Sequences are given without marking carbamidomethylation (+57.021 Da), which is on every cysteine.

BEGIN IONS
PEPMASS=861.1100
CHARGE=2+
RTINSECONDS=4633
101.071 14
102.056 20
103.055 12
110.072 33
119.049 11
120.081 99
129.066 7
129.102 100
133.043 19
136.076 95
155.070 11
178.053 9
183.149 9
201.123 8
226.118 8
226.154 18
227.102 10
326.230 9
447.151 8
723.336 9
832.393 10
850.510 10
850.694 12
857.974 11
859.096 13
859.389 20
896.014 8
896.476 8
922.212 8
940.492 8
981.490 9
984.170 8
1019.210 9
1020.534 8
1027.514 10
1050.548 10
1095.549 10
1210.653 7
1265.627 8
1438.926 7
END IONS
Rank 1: KPIKVKKRRRKRK
ID confidence: 60%
Next best: none
Peaks accounted for:
y1-H2O 129.102
b2 226.154

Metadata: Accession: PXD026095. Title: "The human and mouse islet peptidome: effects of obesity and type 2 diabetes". The study covers Homo sapiens and Mus musculus. No protease was added before measurement. Mass spectrometer: Q Exactive. Fragmentation method: HCD.